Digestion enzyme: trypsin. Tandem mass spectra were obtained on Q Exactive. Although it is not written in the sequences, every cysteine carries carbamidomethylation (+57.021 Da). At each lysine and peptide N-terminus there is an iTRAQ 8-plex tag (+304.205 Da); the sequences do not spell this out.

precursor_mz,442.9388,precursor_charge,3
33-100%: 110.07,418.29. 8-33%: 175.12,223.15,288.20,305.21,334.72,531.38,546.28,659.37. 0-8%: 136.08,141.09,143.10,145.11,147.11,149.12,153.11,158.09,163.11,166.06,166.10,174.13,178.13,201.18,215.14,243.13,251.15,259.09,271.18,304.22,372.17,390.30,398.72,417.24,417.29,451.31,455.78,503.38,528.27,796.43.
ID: LLHIEELR
Estimated confidence: high, 99%
Lower-ranked matches: -
Formula: C53[13C]7H103N16[15N]O16
Precursor error: -2.1 ppm
Matched intensity: 84%
Bond coverage: 7 of 7
Precursor neutral mass: 1325.795 Da
Identified fragments: Imm-H (110.07), y1-NH3 (158.09), y1 (175.12), int(IE-CO) (215.14), int(LH-CO) (223.15), int(IE) (243.13), int(LH) (251.15), int(EE) (259.09), y2-NH3 (271.18), y2 (288.20), b3++ (334.72), int(IEE) (372.17), a1 (390.30), y6++ (398.72), y3 (417.24), b1 (418.29), b5++ (455.78), a2 (503.38), y4-H2O (528.27), b2 (531.38), y4 (546.28), y5 (659.37), y6 (796.43)